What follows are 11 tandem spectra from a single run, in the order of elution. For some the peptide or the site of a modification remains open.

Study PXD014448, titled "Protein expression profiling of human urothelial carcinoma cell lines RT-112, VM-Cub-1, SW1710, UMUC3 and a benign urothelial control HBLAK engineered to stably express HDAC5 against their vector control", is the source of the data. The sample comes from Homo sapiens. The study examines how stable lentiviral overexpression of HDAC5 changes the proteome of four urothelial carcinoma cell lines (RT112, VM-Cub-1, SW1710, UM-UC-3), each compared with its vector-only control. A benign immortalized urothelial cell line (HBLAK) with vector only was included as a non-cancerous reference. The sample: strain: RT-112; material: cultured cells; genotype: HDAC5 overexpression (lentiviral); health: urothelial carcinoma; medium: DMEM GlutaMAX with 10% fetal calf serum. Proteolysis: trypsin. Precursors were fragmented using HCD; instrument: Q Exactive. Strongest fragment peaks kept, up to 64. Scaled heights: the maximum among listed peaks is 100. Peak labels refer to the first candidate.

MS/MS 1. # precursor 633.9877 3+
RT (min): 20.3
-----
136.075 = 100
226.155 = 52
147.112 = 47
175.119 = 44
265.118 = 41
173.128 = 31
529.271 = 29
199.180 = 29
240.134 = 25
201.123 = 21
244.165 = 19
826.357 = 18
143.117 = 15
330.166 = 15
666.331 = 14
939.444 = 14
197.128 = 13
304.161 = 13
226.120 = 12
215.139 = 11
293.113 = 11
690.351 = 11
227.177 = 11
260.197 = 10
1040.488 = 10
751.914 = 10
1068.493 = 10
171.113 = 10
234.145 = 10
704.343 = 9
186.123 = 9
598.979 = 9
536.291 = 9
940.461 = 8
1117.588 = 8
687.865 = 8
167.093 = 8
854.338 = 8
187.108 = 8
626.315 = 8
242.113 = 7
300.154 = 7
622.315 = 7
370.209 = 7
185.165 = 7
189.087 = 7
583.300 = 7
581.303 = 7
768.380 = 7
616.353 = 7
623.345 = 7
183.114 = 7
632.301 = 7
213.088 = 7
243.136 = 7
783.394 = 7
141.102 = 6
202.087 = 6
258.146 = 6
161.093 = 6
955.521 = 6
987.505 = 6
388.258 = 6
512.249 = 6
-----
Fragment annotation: no assignments
Putative peptide: unknown

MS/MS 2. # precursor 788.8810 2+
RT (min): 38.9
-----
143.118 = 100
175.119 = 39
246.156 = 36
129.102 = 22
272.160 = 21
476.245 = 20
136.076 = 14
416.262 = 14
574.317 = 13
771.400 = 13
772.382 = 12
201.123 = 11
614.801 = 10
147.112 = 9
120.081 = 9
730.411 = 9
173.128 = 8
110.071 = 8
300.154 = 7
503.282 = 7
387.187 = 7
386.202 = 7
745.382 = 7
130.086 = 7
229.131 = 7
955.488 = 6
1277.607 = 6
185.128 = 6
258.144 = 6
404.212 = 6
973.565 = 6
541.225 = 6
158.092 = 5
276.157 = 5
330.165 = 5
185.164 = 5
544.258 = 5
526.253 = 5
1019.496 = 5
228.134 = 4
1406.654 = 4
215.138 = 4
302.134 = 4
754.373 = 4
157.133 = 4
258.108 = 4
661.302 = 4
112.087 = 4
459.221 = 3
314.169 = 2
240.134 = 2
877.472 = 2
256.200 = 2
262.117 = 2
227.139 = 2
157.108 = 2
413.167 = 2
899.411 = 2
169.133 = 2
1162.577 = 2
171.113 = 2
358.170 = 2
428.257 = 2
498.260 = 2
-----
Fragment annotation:
147.11  y(1)
276.16  y(2)
404.21  y(3)
503.28  y(4)
574.32  y(5)
730.41  y(7)
877.47  y(8)
1162.58  y(11)
1277.61  y(12)
1406.65  y(13)
171.11  b(1)
300.15  b(2)
129.10  y(1)-18
130.09  y(1)-17
258.14  y(2)-18
386.20  y(3)-18
143.12  a(1)
272.16  a(2)
387.19  a(3)
228.13  int VQ
258.11  int QE
262.12  int NF
120.08  F immonium
Putative peptide: [Carbamidomethyl]-IEDGNNFGVAVQEK, strong, 90%
Elemental formula: C67H105N19O25
Precursor mass error: -3.5 ppm
Taxon: Homo sapiens
Residues whose order the peaks leave open: G4-N6, G8-V9

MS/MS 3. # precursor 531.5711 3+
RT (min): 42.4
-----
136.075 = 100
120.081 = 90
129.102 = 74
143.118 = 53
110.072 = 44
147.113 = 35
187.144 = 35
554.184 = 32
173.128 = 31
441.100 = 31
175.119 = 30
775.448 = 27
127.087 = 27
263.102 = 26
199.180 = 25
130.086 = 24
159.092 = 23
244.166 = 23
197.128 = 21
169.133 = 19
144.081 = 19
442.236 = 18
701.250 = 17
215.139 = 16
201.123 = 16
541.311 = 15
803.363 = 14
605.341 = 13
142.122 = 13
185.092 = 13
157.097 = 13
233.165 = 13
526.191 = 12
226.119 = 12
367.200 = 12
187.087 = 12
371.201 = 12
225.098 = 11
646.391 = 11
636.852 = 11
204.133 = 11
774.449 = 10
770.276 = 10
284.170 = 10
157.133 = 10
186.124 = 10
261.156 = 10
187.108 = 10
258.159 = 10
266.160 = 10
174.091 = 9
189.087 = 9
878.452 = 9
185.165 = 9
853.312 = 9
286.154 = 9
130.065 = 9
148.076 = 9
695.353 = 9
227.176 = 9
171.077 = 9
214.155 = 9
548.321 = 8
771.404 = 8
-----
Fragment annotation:
147.11  y(1)
284.17  y(2)
371.20  y(3)
442.24  y(4)
541.31  y(5)
441.10  b(3)
554.18  b(4)
701.25  b(5)
129.10  y(1)-18
130.09  y(1)-17
266.16  y(2)-18
770.28  b(6)-18
526.19  a(4)
110.07  H immonium
120.08  F immonium
136.08  Y immonium
Putative peptide: C[Pyro-carbamidomethyl]C[Carbamidomethyl]HLFSTYVASHK, moderate, 75%

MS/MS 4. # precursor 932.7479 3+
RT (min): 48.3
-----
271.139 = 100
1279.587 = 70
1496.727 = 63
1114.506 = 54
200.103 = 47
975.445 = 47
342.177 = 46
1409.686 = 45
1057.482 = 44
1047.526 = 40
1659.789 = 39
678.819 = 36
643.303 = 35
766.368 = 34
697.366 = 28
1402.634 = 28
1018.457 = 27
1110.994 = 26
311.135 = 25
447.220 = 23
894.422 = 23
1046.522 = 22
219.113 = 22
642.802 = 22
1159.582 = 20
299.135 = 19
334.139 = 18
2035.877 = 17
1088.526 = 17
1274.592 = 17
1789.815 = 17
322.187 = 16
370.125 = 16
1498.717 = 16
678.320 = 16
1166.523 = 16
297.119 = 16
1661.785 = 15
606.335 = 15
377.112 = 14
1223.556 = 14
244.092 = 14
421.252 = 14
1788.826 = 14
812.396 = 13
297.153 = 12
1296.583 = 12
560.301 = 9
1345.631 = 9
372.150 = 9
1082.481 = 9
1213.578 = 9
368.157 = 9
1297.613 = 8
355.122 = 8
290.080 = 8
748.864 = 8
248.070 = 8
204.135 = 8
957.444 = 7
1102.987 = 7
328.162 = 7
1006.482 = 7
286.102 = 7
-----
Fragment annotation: no assignments
Putative peptide: not identified

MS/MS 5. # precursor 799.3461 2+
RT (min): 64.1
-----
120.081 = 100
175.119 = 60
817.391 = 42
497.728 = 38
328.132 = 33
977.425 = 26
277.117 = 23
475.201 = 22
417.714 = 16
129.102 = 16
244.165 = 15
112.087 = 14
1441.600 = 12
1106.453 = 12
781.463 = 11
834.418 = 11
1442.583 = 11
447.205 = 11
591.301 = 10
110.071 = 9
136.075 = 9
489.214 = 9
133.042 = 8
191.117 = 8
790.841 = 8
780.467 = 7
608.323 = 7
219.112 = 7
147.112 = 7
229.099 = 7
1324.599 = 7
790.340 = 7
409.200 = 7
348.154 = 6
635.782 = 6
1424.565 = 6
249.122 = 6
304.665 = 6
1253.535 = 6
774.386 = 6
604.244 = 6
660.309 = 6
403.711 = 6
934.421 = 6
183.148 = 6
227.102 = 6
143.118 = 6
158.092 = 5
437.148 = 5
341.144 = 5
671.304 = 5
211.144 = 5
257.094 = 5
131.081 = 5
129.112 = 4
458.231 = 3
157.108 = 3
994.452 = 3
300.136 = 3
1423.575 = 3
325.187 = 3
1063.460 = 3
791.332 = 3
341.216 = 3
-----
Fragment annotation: no assignments
Putative peptide: unassigned

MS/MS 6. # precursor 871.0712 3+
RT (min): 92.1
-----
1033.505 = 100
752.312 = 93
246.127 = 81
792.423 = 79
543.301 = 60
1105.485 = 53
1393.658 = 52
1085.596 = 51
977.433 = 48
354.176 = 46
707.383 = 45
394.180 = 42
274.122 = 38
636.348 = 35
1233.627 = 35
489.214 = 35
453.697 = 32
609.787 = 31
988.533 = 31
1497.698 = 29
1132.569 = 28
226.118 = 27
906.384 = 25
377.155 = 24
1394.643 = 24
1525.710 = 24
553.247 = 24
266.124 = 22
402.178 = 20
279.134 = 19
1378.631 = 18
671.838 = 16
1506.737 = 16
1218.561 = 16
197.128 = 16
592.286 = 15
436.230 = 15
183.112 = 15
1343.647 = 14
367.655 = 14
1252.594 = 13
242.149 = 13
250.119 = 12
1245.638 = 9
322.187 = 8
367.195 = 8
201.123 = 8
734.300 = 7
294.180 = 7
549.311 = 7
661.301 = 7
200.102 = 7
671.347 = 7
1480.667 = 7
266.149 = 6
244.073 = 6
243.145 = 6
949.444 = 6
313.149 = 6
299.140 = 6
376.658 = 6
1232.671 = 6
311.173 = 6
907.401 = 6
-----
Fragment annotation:
322.19  y(2)
436.23  y(3)
549.31  y(4)
636.35  y(5)
707.38  y(6)
1033.51  y(8)
1132.57  y(9)
1233.63  y(10)
1393.66  y(11)
1506.74  y(12)
266.12  b(2)
394.18  b(3)
592.29  b(5)
752.31  b(6)
376.66  b(6)^2
906.38  b(8)
453.70  b(8)^2
977.43  b(9)
489.21  b(9)^2
1105.49  b(10)
553.25  b(10)^2
1218.56  b(11)
609.79  b(11)^2
377.16  b(3)-17
734.30  b(6)-18
367.66  b(6)-18^2
183.11  int TV-18
200.10  int AQ
201.12  int TV
226.12  int QP
242.15  int QL
246.13  int LC[Carbamidomethyl]-28
274.12  int LC[Carbamidomethyl]
354.18  int PGAQ
402.18  int QLC[Carbamidomethyl]
Putative peptide: [Carbamidomethyl]-HAQPTC[Carbamidomethyl]PGAQLC[Carbamidomethyl]TVYYASLNFR, weak, 45% or H[Carbamidomethyl]AQPTC[Carbamidomethyl]PGAQLC[Carbamidomethyl]TVYYASLNFR, very weak, 25%
The fragments leave the site open.

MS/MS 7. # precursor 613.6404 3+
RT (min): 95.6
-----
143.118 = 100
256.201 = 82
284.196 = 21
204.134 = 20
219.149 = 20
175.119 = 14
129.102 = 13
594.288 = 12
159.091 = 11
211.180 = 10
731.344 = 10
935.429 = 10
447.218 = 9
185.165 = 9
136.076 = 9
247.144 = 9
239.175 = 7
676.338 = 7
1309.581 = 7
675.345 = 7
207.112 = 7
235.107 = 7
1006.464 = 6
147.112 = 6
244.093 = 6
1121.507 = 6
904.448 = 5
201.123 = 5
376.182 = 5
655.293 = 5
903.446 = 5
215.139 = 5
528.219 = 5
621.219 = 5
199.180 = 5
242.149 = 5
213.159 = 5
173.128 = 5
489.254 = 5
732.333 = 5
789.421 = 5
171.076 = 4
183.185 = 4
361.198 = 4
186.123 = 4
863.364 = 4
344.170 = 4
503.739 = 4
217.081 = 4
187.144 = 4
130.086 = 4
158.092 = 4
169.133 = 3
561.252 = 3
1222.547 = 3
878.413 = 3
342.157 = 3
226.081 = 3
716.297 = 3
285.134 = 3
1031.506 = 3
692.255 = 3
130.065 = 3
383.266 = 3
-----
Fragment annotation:
147.11  y(1)
204.13  y(2)
376.18  y(4)
447.22  y(5)
594.29  y(6)
731.34  y(7)
878.41  y(8)
935.43  y(9)
1006.46  y(10)
503.74  y(10)^2
1121.51  y(11)
561.25  y(11)^2
1222.55  y(12)
1309.58  y(13)
655.29  y(13)^2
284.20  b(2)
383.27  b(3)
129.10  y(1)-18
130.09  y(1)-17
186.12  y(2)-18
143.12  a(1)
256.20  a(2)
185.17  int LV-28
207.11  int FS-28
213.16  int LV
217.08  int TD
219.15  int VF-28
235.11  int FS
244.09  int DAG
247.14  int VF
285.13  int FH
342.16  int GFH
Putative peptide: [Carbamidomethyl]-LLVFSTDAGFHFAGDGK, moderate, 70%

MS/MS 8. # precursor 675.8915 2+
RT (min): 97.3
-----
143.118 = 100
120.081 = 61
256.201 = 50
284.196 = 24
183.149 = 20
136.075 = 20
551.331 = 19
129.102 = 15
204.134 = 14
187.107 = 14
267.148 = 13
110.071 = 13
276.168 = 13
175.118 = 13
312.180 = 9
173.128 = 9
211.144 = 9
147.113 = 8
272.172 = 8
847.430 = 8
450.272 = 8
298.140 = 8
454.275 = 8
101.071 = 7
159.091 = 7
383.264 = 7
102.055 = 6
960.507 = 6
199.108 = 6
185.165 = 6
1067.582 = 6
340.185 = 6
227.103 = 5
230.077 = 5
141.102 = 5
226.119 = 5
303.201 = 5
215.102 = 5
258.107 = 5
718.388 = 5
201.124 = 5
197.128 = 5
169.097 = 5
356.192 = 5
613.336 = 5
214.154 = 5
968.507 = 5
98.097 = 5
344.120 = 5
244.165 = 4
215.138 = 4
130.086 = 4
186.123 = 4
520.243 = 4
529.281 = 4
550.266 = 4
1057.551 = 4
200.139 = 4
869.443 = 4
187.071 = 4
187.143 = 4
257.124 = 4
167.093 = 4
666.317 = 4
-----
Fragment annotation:
147.11  y(1)
204.13  y(2)
303.20  y(3)
450.27  y(4)
613.34  y(5)
869.44  y(8)
968.51  y(9)
1067.58  y(10)
284.20  b(2)
383.26  b(3)
129.10  y(1)-18
130.09  y(1)-17
186.12  y(2)-18
187.11  y(2)-17
143.12  a(1)
256.20  a(2)
257.12  int NAA
356.19  int VNAA
120.08  F immonium
136.08  Y immonium
Putative peptide: [Carbamidomethyl]-ILVVNAAYFVGK, moderate, 70%

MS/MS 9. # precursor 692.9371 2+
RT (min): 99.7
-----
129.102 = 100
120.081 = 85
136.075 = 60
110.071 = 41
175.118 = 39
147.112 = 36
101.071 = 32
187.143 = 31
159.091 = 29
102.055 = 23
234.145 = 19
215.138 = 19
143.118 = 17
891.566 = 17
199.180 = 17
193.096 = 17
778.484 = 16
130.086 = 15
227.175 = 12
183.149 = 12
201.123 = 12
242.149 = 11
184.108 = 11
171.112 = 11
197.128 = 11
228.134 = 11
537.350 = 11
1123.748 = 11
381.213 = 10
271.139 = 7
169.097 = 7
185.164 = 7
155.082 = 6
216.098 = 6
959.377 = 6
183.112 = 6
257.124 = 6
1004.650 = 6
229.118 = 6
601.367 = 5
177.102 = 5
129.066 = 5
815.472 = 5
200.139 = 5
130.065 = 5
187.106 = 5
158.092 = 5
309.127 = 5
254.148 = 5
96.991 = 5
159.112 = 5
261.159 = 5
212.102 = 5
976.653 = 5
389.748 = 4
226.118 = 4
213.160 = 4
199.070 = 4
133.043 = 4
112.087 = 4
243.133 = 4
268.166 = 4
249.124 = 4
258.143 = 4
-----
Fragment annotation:
147.11  y(1)
234.15  y(2)
381.21  y(3)
537.35  b(4)
778.48  b(6)
389.75  b(6)^2
891.57  b(7)
1004.65  b(8)
129.10  y(1)-18
130.09  y(1)-17
101.07  Q immonium
112.09  R-17 immonium
120.08  F immonium
Putative peptide: [Carbamidomethyl]-RPLILQLIFSK, weak, 50%

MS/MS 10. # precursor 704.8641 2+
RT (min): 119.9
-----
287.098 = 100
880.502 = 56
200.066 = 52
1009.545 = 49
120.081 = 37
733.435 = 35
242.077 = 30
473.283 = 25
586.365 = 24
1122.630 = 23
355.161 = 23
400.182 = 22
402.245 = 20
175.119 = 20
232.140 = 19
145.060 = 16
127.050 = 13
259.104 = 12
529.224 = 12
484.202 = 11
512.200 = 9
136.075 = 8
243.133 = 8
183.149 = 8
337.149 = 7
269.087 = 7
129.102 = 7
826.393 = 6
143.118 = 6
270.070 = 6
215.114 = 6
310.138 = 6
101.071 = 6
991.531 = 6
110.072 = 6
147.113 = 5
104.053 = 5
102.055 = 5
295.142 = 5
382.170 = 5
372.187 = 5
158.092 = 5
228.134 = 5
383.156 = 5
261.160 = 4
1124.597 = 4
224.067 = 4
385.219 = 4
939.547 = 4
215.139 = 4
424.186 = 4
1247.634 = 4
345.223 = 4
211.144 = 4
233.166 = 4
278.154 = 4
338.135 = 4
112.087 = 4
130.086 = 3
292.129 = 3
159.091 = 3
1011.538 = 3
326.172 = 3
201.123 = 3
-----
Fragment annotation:
175.12  y(1)
232.14  y(2)
345.22  y(3)
402.25  y(4)
473.28  y(5)
586.37  y(6)
733.44  y(7)
880.50  y(8)
1009.55  y(9)
1122.63  y(10)
287.10  b(2)
400.18  b(3)
529.22  b(4)
158.09  y(1)-17
215.11  y(2)-17
385.22  y(4)-17
991.53  y(9)-18
269.09  b(2)-18
270.07  b(2)-17
382.17  b(3)-18
383.16  b(3)-17
512.20  b(4)-17
145.06  a(1)
259.10  a(2)
372.19  a(3)
215.14  int LE-28
228.13  int NL
233.17  int FL-28
243.13  int LE
261.16  int FL
295.14  int FF
424.19  int EFF
102.06  E immonium
112.09  R-17 immonium
120.08  F immonium
Putative peptide: [Carbamidomethyl]-DNLEFFLAGIGR, very weak, 35% or D[Carbamidomethyl]NLEFFLAGIGR, very weak, 15%
The fragments leave the site open.

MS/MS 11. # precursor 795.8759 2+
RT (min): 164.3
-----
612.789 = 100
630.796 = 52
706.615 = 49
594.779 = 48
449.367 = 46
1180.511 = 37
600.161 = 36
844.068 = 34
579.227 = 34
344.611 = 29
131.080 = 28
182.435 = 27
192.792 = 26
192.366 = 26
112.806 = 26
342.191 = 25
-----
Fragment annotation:
579.23  y(4)
342.19  b(3)
Putative peptide: QGRVEVLNDEDC[Carbamidomethyl]R selected as M+1, weak, 40%